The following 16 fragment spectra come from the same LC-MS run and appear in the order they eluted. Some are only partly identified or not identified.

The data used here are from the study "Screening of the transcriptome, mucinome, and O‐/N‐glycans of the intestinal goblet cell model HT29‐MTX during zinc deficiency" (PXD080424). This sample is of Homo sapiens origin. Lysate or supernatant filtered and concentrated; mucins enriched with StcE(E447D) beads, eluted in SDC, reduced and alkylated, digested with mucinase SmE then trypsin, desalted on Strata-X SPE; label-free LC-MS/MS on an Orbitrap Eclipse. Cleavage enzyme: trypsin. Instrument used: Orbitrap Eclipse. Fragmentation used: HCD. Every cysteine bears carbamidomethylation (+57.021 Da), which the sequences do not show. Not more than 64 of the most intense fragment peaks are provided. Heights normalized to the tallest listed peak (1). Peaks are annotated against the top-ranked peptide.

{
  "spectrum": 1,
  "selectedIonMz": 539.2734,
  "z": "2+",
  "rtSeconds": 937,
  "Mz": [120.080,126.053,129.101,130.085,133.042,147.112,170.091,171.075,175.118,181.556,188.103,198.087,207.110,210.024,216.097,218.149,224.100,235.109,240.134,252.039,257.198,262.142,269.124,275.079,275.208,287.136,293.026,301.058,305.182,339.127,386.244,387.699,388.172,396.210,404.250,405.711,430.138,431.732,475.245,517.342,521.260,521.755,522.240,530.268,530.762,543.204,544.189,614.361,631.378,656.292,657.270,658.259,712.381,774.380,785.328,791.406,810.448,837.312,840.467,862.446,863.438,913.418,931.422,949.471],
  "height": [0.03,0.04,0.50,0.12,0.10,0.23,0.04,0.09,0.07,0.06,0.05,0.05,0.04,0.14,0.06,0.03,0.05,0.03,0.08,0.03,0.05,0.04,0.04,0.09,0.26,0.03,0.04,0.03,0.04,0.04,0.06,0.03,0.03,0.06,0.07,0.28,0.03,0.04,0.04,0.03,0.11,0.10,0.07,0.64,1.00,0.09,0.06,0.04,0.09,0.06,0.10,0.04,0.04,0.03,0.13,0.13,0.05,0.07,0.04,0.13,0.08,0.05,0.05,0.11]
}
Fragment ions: 129.101 (y1-H2O+) | 130.085 (y1-NH3+) | 133.042 (imm C(cam)) | 147.112 (y1+) | 188.103 (a2+) | 198.087 (b2-H2O+) | 216.097 (b2+) | 257.198 (y2-H2O+) | 269.124 (b3-H2O+) | 275.079 (int CN) | 275.208 (y2+) | 287.136 (b3+) | 386.244 (y3-H2O+) | 387.699 (y6-NH3++) | 396.210 (y6++) | 404.250 (y3+) | 430.138 (b4-NH3+) | 431.732 (y7++) | 475.245 (y8++) | 517.342 (y4+) | 530.268 (p-H2O++) | 530.762 (p-NH3++) | 543.204 (b5-H2O+) | 544.189 (b5-NH3+) | 614.361 (y5-NH3+) | 631.378 (y5+) | 656.292 (b6-H2O+) | 657.270 (b6-NH3+) | 774.380 (y6-NH3+) | 785.328 (b7-H2O+) | 791.406 (y6+) | 862.446 (y7+) | 913.418 (b8-H2O+) | 931.422 (b8+) | 949.471 (y8+)
Hits:
1. QSACNLEKK (high)
Mods: only the fixed ones
Error: +3.5 ppm

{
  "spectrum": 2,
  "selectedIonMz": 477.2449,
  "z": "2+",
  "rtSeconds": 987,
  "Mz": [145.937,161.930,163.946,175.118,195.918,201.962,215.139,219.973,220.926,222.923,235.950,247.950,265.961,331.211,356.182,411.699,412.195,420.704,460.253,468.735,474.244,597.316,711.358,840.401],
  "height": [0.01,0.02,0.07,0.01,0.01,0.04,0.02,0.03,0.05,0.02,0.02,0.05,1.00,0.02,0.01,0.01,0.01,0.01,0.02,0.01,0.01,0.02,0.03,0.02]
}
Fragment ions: 175.118 (y1+) | 215.139 (a2+) | 331.211 (y3+) | 356.182 (y6++) | 411.699 (y7-H2O++) | 412.195 (y7-NH3++) | 420.704 (y7++) | 460.253 (y4+) | 468.735 (p-NH3++) | 597.316 (y5+) | 711.358 (y6+) | 840.401 (y7+)
Hits:
1. IENHEGVR (fairly high)
Mods: none
Error: +2.7 ppm

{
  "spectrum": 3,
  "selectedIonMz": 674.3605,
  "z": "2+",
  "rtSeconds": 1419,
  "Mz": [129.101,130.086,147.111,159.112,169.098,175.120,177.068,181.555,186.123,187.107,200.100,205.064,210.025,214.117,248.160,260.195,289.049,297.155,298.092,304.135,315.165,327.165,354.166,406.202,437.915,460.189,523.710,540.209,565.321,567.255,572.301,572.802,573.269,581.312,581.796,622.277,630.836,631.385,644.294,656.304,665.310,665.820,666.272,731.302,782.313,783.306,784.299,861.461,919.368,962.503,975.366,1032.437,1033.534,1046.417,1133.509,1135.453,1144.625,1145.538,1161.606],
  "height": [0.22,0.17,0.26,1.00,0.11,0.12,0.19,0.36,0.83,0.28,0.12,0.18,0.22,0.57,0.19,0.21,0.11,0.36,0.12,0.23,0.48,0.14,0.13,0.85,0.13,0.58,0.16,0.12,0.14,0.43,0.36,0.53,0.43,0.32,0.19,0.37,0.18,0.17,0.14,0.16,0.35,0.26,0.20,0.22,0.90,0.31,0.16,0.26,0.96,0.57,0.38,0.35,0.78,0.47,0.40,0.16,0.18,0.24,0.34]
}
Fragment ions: 129.101 (y1-H2O+) | 130.086 (y1-NH3+) | 147.111 (y1+) | 159.112 (a2+) | 169.098 (b2-H2O+) | 187.107 (b2+) | 260.195 (y2+) | 297.155 (b3-H2O+) | 315.165 (b3+) | 572.301 (y10-H2O++) | 572.802 (y10-NH3++) | 581.312 (y10++) | 630.836 (y11++) | 631.385 (y5+) | 861.461 (y7+) | 962.503 (y8+) | 1033.534 (y9+) | 1161.606 (y10+)
Hits:
1. SVQATTENKELK (high)
Mods: none
Error: +1.7 ppm

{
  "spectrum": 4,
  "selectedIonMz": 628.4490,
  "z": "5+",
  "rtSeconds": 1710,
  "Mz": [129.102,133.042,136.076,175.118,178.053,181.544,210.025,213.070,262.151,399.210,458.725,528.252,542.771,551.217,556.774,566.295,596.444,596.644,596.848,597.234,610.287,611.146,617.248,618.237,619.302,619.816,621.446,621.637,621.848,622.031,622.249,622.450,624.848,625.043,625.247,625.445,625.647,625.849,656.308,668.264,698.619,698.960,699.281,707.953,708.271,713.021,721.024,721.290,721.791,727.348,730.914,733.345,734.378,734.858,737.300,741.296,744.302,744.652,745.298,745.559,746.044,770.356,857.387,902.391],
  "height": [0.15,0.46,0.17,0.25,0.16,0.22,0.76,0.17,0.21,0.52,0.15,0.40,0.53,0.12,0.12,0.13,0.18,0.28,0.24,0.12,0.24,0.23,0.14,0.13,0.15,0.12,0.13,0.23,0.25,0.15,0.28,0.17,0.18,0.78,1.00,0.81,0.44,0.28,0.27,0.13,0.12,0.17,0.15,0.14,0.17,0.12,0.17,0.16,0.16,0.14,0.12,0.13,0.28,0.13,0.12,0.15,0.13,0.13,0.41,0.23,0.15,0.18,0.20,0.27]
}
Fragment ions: 133.042 (a1+) | 136.076 (imm Y) | 175.118 (y1+) | 262.151 (y2+) | 399.210 (y3+) | 528.252 (y4+) | 551.217 (y9-NH3++) | 596.444 (y24^5) | 596.644 (y24^5 iso1) | 596.848 (y24^5 iso2) | 617.248 (y10++) | 624.848 (p-H2O^5) | 625.043 (p-NH3^5) | 625.247 (p-NH3^5 iso1) | 625.445 (p-NH3^5 iso2) | 625.647 (p-NH3^5 iso3) | 656.308 (y5+) | 698.619 (y17+++) | 698.960 (y17+++ iso1) | 744.302 (y18+++) | 770.356 (y6+) | 857.387 (y7+)
Hits:
1. CPNNMQYHECRSPCADTCSNQEHSR (fairly high)
Mods: only the fixed ones
Error: +2.3 ppm

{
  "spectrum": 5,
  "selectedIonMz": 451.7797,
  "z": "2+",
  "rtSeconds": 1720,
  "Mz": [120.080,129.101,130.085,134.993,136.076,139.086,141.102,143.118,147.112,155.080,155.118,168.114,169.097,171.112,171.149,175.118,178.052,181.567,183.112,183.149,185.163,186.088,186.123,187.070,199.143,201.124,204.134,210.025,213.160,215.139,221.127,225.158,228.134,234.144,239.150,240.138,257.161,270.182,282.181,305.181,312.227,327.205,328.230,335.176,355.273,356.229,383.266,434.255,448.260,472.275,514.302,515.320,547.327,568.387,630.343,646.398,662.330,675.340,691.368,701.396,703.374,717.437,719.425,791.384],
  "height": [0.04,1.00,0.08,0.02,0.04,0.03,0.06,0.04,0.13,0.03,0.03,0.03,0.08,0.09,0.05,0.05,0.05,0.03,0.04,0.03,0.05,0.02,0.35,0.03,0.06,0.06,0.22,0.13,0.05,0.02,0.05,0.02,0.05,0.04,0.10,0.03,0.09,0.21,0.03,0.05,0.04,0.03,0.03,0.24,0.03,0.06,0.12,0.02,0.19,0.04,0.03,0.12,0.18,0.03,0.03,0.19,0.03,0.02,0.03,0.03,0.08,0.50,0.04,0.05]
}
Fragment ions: 129.101 (y1-H2O+) | 130.085 (y1-NH3+) | 143.118 (int AV-CO) | 147.112 (y1+) | 168.114 (b2-H2O+) | 169.097 (b2-NH3+) | 171.112 (int AV) | 171.149 (int VV-CO) | 185.163 (int VL-CO) | 186.123 (b2+) | 199.143 (int VV) | 204.134 (y2+) | 213.160 (int VL) | 239.150 (b3-H2O+) | 240.138 (b3-NH3+) | 257.161 (b3+) | 270.182 (int AVV) | 312.227 (int VVL) | 335.176 (y3+) | 356.229 (b4+) | 383.266 (int AVVL) | 448.260 (y4+) | 547.327 (y5+) | 568.387 (b6+) | 646.398 (y6+) | 717.437 (y7+)
Hits:
1. GKAVVLMGK (high)
Mods: none
Error: +3.3 ppm

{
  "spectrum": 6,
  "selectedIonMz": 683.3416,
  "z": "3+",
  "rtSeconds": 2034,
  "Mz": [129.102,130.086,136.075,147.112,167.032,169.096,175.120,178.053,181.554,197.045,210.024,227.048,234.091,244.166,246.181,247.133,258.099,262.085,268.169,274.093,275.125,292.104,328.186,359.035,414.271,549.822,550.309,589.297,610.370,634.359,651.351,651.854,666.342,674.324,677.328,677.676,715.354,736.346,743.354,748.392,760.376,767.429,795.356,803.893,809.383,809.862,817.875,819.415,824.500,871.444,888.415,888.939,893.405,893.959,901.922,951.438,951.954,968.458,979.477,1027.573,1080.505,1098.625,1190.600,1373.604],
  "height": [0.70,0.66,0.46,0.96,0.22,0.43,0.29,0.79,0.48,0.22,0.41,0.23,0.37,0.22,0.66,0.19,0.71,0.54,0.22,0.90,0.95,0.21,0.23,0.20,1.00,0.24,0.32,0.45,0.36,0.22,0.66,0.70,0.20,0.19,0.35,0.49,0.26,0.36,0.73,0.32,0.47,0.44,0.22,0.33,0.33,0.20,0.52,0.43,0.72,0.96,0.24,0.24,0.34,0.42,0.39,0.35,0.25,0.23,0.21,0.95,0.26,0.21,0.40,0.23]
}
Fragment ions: 129.102 (y1-H2O+) | 130.086 (y1-NH3+) | 136.075 (imm Y) | 147.112 (y1+) | 169.096 (int PA) | 234.091 (a2+) | 246.181 (y2+) | 262.085 (b2+) | 414.271 (y4+) | 589.297 (y11++) | 610.370 (int PRVEK) | 634.359 (y6+) | 677.328 (p-H2O+++) | 677.676 (p-NH3+++) | 715.354 (a6+) | 736.346 (b13++) | 743.354 (b6+) | 748.392 (y7+) | 817.875 (b14++) | 871.444 (b7+) | 893.405 (b16-NH3++) | 893.959 (y16++) | 901.922 (b16++) | 951.438 (b17++) | 979.477 (y9+) | 1080.505 (y10+)
Hits:
1. TCPRVEKPTCANGYPAVK (high)
Mods: only the fixed ones
Error: +2.5 ppm

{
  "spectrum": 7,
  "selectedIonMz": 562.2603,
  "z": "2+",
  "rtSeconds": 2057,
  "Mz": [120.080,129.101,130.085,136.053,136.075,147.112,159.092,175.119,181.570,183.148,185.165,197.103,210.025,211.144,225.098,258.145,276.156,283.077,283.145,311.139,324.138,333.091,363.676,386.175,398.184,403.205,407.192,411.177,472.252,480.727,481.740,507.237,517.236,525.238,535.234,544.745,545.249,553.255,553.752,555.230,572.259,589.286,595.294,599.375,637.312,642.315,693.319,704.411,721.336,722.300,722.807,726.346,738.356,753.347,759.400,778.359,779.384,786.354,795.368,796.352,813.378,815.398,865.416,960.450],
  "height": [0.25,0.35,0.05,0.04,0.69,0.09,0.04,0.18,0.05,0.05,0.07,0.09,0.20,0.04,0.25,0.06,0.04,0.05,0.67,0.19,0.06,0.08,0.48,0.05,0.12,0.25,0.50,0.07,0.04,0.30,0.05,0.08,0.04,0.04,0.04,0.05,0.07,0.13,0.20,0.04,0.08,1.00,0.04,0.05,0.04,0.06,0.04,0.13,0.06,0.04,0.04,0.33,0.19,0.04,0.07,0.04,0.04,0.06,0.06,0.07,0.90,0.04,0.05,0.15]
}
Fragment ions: 120.080 (imm F) | 136.075 (imm Y) | 159.092 (imm W) | 175.119 (y1+) | 197.103 (int SH-CO) | 225.098 (int SH) | 283.145 (a2+) | 311.139 (b2+) | 363.676 (y5++) | 398.184 (y6-H2O++) | 403.205 (y3+) | 407.192 (y6++) | 411.177 (int SHW) | 480.727 (y7++) | 507.237 (a4+) | 535.234 (b4+) | 553.255 (p-H2O++) | 572.259 (y4-NH3+) | 589.286 (y4+) | 726.346 (y5+) | 795.368 (y6-H2O+) | 796.352 (y6-NH3+) | 813.378 (y6+) | 960.450 (y7+)
Hits:
1. YFSHWNNR (high)
Mods: none
Error: +5.8 ppm

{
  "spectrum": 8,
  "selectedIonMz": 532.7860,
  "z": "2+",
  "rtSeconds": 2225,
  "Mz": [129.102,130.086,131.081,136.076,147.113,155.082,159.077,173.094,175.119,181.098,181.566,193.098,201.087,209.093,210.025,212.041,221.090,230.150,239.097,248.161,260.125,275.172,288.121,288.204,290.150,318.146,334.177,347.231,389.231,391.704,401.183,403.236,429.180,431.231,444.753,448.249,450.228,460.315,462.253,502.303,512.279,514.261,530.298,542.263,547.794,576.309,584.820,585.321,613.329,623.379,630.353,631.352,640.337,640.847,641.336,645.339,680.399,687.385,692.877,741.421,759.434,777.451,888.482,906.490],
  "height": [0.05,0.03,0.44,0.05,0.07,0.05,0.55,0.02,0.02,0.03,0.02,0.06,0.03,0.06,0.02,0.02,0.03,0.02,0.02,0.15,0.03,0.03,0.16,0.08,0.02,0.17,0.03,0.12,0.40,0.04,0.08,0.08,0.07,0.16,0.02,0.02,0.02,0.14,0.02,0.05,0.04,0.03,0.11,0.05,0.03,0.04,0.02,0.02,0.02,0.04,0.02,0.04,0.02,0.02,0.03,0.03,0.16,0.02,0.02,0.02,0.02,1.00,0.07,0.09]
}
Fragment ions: 129.102 (y1-H2O+) | 130.086 (y1-NH3+) | 131.081 (a2+) | 136.076 (imm Y) | 147.113 (y1+) | 155.082 (int PG) | 159.077 (b2+) | 173.094 (int AE-CO) | 201.087 (int AE) | 230.150 (y2-H2O+) | 248.161 (y2+) | 260.125 (a3+) | 288.121 (b3+) | 318.146 (int PGY) | 334.177 (int GYL) | 347.231 (y3+) | 389.231 (y7++) | 431.231 (int PGYL) | 444.753 (y8-H2O++) | 460.315 (y4+) | 530.298 (int PGYLV) | 623.379 (y5+) | 631.352 (int PGYLVT) | 680.399 (y6+) | 759.434 (y7-H2O+) | 777.451 (y7+) | 888.482 (y8-H2O+) | 906.490 (y8+)
Hits:
1. SAEPGYLVTK (high)
Mods: none
Error: +2.3 ppm

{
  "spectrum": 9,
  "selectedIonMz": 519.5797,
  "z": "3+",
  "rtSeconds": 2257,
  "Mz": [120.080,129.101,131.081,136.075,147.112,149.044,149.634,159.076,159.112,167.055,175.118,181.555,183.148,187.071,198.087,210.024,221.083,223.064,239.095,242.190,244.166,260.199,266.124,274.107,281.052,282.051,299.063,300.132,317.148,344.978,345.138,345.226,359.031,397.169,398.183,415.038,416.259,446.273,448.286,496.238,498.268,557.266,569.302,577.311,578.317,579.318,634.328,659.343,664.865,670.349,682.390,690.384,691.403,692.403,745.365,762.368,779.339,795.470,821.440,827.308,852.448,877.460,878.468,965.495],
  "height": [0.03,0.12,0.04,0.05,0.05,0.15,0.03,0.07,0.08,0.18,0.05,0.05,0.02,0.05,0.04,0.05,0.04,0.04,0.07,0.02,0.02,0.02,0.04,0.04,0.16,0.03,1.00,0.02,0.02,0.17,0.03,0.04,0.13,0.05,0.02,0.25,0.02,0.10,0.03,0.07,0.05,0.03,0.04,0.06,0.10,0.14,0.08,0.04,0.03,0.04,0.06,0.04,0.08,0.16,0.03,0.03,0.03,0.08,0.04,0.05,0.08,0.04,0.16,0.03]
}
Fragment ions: 147.112 (y1+) | 242.190 (y2-H2O+) | 260.199 (y2+) | 266.124 (b3+) | 397.169 (b4+) | 398.183 (b8++) | 496.238 (b5+) | 577.311 (y5+) | 634.328 (y6+) | 745.365 (y7-NH3+) | 762.368 (y7+)
Hits:
1. AGHMVPSDQGDMALK (fairly high)
Mods: none
Error: +3.2 ppm

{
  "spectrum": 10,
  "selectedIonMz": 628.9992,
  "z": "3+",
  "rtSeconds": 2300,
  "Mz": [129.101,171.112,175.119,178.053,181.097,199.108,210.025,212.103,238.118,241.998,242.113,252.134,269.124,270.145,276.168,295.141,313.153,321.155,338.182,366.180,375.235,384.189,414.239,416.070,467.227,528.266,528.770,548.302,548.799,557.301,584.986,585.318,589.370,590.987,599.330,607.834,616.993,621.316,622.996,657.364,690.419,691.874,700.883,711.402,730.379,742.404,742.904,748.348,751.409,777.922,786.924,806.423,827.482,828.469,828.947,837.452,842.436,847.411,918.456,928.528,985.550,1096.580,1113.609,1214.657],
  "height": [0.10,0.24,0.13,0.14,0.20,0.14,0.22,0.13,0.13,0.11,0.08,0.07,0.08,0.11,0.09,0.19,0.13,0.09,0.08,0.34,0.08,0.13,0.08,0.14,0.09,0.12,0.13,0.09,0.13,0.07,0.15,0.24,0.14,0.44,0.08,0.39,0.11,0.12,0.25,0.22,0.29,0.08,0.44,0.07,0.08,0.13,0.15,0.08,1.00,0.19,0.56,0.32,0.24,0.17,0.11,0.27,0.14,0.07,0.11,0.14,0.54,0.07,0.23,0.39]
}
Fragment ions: 171.112 (int PT-CO) | 175.119 (y1+) | 181.097 (int PT-H2O) | 199.108 (int PT) | 212.103 (b3+) | 252.134 (int PTA-H2O) | 270.145 (int PTA) | 276.168 (y2+) | 295.141 (b4-H2O+) | 313.153 (b4+) | 366.180 (b5-H2O+) | 375.235 (y3+) | 384.189 (b5+) | 414.239 (y7++) | 467.227 (b6-H2O+) | 548.302 (y10-H2O++) | 548.799 (y10-NH3++) | 557.301 (y10++) | 589.370 (y5+) | 590.987 (y17+++) | 599.330 (y11-NH3++) | 607.834 (y11++) | 622.996 (p-H2O+++) | 657.364 (y12++) | 690.419 (y6+) | 691.874 (y13-H2O++) | 700.883 (y13++) | 742.404 (y14-H2O++) | 742.904 (y14-NH3++) | 751.409 (y14++) | 777.922 (y15-H2O++) | 786.924 (y15++) | 827.482 (y7+) | 828.947 (y16-NH3++) | 837.452 (y16++) | 928.528 (y8+) | 985.550 (y9+) | 1096.580 (y10-NH3+) | 1113.609 (y10+) | 1214.657 (y11+)
Hits:
1. GGPTATSVTQGTHTTLVTR (high)
Mods: none
Error: +3.0 ppm

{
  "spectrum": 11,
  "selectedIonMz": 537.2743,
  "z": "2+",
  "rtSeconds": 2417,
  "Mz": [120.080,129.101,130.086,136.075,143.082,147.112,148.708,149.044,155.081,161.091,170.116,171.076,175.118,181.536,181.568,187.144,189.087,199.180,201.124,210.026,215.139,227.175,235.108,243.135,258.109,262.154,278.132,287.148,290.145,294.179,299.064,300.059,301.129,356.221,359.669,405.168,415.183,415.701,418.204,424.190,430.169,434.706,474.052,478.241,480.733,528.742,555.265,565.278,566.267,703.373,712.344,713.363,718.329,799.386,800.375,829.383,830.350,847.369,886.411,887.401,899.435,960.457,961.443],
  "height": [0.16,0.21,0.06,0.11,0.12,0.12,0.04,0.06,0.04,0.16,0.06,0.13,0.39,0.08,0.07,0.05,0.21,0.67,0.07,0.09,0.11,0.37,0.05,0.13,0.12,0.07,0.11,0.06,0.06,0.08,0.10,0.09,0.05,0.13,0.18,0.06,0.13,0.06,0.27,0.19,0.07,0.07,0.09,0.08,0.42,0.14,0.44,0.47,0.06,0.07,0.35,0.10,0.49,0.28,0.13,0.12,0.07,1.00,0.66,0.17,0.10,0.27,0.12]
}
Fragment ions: 175.118 (y1+) | 199.180 (a2+) | 227.175 (b2+) | 356.221 (b3+) | 359.669 (y5++) | 415.183 (y6-H2O++) | 424.190 (y6++) | 480.733 (y7++) | 718.329 (y5+) | 830.350 (y6-NH3+) | 847.369 (y6+) | 899.435 (b7+) | 960.457 (y7+)
Hits:
1. LIEWENNR (low)
2. LLEWENNR (low)

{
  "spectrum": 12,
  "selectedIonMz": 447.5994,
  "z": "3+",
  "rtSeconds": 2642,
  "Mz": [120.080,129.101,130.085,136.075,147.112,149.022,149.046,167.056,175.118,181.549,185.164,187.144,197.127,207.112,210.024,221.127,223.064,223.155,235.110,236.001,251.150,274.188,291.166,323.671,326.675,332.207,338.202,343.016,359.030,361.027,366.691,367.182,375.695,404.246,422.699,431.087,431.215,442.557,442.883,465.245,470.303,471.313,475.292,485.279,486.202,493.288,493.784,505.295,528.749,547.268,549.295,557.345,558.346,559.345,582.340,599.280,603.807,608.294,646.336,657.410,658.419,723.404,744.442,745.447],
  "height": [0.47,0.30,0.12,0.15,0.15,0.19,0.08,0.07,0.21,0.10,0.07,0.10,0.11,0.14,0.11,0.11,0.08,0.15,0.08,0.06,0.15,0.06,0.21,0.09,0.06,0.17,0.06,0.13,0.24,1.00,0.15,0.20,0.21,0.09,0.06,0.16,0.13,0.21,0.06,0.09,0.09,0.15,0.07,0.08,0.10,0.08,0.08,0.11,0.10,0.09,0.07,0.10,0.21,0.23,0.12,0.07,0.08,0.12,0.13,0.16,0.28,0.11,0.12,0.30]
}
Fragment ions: 129.101 (y1-H2O+) | 130.085 (y1-NH3+) | 147.112 (y1+) | 323.671 (y6++) | 338.202 (b3-NH3+) | 493.784 (y9++) | 646.336 (y6+)
Hits:
1. QILQVIEAEGLK (low)

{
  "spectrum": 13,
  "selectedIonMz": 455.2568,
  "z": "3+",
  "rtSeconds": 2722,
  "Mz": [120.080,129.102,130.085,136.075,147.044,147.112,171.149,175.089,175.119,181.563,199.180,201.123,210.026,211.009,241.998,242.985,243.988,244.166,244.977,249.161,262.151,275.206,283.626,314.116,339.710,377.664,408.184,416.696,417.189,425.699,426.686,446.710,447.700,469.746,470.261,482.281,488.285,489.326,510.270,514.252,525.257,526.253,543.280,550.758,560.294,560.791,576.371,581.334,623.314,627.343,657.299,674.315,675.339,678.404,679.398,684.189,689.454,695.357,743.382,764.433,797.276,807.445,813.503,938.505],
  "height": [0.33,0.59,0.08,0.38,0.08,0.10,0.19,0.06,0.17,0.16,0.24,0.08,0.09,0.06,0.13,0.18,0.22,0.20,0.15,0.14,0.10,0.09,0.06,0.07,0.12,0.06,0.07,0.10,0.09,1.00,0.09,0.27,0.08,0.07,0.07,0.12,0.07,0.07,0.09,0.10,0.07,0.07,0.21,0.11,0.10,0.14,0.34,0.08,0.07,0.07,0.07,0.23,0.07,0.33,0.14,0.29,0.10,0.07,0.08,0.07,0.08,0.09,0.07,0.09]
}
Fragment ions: 175.119 (y1+) | 199.180 (a2+) | 339.710 (y6++) | 469.746 (y8++) | 482.281 (y4+) | 510.270 (b9++) | 560.294 (y10-H2O++) | 678.404 (y6+) | 807.445 (y7+)
Hits:
1. LLQAMEPVHVAR (high)
Mods: none
Error: +3.2 ppm

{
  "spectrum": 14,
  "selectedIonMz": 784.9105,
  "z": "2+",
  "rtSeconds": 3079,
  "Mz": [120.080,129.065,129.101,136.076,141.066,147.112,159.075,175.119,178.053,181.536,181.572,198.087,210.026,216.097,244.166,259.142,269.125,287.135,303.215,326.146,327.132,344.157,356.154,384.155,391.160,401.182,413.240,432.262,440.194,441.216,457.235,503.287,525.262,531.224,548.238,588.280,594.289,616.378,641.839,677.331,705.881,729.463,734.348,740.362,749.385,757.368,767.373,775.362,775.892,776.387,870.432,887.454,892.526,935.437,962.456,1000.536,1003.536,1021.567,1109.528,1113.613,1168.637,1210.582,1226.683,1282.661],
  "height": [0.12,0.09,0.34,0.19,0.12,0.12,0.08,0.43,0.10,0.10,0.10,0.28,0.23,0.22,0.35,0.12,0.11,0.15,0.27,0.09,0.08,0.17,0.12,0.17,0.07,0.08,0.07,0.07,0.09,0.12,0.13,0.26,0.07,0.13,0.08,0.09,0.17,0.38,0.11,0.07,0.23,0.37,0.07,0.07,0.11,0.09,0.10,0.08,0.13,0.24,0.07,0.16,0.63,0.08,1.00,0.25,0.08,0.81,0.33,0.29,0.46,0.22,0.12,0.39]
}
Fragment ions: 120.080 (imm F) | 129.101 (y1-H2O+) | 147.112 (y1+) | 326.146 (b3-H2O+) | 327.132 (b3-NH3+) | 344.157 (b3+) | 384.155 (b4-NH3+) | 401.182 (b4+) | 457.235 (b8-H2O++) | 531.224 (b5-NH3+) | 548.238 (b5+) | 757.368 (b7-H2O+) | 775.362 (b7+) | 775.892 (p-H2O++) | 776.387 (p-NH3++) | 1021.567 (y8+) | 1168.637 (y9+)
Hits:
1. QTNGFVQRHAPWK (fairly high)
Mods: none
Error: +3.6 ppm

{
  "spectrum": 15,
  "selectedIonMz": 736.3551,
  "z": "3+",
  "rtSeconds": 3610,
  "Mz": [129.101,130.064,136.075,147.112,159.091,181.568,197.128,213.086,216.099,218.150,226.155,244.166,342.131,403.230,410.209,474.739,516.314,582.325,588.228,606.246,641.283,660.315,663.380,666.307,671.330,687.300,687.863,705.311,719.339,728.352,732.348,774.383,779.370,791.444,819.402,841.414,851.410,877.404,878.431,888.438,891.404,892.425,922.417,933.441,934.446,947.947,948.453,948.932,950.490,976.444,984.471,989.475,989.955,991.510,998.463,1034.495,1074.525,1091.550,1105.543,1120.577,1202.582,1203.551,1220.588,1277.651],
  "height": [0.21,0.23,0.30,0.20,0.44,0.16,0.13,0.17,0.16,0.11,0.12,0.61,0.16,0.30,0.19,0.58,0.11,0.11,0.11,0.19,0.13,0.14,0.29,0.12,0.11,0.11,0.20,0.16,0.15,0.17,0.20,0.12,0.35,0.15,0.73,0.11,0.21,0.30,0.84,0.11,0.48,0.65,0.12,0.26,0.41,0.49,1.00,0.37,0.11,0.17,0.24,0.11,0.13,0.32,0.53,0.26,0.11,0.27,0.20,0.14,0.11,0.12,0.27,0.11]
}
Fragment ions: 129.101 (y1-H2O+) | 147.112 (y1+) | 159.091 (imm W) | 218.150 (y2+) | 403.230 (y4+) | 410.209 (y8++) | 641.283 (b6-H2O+) | 666.307 (y12-NH3++) | 705.311 (y7-NH3+) | 819.402 (y8+) | 841.414 (b8-H2O+) | 933.441 (y9+) | 1034.495 (y10+) | 1202.582 (y11-H2O+) | 1203.551 (y11-NH3+) | 1220.588 (y11+)
Hits:
1. QLNSESLSQWTNPSTMANAK (fairly high)
Mods: none
Error: +5.0 ppm

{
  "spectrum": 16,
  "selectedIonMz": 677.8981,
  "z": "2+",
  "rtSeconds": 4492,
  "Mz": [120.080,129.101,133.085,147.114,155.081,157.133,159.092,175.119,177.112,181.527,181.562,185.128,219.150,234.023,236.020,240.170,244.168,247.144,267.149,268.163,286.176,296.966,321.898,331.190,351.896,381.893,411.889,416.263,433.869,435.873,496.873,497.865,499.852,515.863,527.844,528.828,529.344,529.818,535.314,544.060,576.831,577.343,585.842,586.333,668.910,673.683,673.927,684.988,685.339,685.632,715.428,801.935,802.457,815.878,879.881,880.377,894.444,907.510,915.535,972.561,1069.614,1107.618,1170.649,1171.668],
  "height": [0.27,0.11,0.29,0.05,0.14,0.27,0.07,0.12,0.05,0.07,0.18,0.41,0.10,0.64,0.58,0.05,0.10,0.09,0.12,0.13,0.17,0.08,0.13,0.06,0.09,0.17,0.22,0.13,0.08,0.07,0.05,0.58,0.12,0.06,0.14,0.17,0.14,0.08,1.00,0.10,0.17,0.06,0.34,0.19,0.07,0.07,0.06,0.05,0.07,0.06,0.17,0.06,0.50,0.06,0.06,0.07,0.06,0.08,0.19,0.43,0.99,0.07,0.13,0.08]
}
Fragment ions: 155.081 (int PG) | 157.133 (a2+) | 159.092 (imm W) | 175.119 (y1+) | 185.128 (b2+) | 268.163 (b3-H2O+) | 286.176 (b3+) | 416.263 (y3+) | 529.344 (y4+) | 535.314 (y9++) | 576.831 (y10-H2O++) | 585.842 (y10++) | 715.428 (y5+) | 802.457 (y6+) | 915.535 (y7+) | 972.561 (y8+) | 1069.614 (y9+) | 1170.649 (y10+)
Hits:
1. ALTPGLSWLLQR (high)
Mods: none
Error: +3.5 ppm